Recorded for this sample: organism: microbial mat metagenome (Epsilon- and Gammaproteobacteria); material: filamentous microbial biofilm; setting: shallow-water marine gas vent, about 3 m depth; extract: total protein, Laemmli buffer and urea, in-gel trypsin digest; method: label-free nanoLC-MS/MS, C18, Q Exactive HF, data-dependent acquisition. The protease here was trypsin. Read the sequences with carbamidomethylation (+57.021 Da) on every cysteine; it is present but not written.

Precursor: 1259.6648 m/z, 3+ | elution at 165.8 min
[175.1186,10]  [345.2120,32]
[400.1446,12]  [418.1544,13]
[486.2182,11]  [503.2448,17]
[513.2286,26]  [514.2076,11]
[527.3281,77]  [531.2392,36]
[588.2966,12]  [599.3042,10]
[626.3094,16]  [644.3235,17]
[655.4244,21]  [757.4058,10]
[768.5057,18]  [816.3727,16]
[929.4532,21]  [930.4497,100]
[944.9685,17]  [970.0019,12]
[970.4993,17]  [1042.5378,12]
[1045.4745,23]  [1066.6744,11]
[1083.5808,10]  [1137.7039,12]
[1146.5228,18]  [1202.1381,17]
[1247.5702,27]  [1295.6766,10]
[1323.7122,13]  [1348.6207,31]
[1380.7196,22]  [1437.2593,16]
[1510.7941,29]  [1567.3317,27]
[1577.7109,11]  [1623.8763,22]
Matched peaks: 527.3281: y(5) | 531.2392: b(5) | 1510.7941: y(30)++ | 1567.3317: y(31)++ | 513.2286: b(5)-H2O | 1380.7196: y(28)++ | 1623.8763: y(32)++ | 655.4244: y(6) | 768.5057: y(7) | 503.2448: a(5) | 970.4993: y(21)++ 13C | 644.3235: b(6) | 1202.1381: y(25)++ | 626.3094: b(6)-H2O | 1437.2593: y(29)++ | 418.1544: b(4) | 400.1446: b(4)-H2O | 970.0019: y(21)++ | 1137.7039: y(11) | 514.2076: b(5)-NH3 | 1066.6744: y(10) | 757.4058: b(7) | 175.1186: y(1)
Proposed sequence: ESSNIILFIDEIHTIIGAGGSEGGNDAANILKPALAR (probable)
Chemical formula: C165H270N46O55
Explained intensity: 56%
Cleavages seen: 14 of 36
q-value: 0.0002